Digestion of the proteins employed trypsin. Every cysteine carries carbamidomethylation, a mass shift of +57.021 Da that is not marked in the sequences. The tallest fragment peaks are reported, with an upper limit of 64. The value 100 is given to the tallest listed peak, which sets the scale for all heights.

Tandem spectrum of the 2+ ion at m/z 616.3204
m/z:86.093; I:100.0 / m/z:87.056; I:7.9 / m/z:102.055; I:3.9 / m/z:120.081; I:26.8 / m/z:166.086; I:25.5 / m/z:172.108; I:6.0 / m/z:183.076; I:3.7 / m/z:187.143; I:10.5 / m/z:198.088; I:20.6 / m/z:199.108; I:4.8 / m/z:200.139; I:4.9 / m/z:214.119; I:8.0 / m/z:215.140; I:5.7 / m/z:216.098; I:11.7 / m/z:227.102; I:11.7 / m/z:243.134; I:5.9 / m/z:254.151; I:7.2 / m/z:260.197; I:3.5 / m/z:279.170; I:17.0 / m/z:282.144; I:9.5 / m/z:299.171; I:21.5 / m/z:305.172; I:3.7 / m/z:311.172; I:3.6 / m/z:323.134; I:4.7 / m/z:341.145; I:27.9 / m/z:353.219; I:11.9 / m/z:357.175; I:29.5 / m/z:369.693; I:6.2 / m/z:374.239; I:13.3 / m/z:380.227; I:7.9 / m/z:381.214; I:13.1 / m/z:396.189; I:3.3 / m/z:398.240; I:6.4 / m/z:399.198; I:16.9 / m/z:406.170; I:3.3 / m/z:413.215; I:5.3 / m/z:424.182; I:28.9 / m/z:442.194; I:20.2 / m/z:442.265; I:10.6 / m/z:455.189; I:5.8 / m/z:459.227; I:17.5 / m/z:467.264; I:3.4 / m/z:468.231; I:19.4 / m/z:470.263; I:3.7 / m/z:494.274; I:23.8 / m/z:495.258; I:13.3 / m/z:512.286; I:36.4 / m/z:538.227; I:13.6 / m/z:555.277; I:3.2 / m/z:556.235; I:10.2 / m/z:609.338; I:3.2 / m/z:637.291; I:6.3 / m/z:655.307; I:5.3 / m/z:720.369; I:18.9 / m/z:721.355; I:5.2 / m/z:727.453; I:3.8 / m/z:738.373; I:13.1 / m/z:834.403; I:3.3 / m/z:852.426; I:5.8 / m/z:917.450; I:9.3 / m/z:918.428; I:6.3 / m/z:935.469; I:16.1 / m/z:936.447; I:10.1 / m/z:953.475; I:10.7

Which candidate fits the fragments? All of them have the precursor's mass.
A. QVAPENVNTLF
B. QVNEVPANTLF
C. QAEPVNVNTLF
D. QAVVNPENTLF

Option D, QAVVNPENTLF.

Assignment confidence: 99%
Peak labels: 87.06 -> immonium N; 102.06 -> immonium E; 120.08 -> immonium F; 166.09 -> y_1; 172.11 -> a_2; 183.08 -> b_2-NH3; 187.14 -> internal TL-CO; 198.09 -> internal NT-H2O; 199.11 -> internal PE-CO; 214.12 -> internal VN; 215.14 -> internal TL; 216.10 -> internal NT; 227.10 -> internal PE; 279.17 -> y_2; 282.14 -> b_3-NH3; 299.17 -> b_3; 311.17 -> internal VNP; 323.13 -> internal NPE-H2O; 341.15 -> internal NPE; 380.23 -> b_4-H2O; 381.21 -> b_4-NH3; 398.24 -> b_4; 442.19 -> internal PENT; 455.19 -> internal NPEN; 494.27 -> b_5-H2O; 495.26 -> b_5-NH3; 512.29 -> b_5; 555.28 -> internal PENTL; 609.34 -> b_6; 720.37 -> y_6; 721.36 -> b_7-NH3; 738.37 -> b_7; 834.40 -> y_7; 852.43 -> b_8; 935.47 -> b_9-H2O; 936.45 -> b_9-NH3; 953.48 -> b_9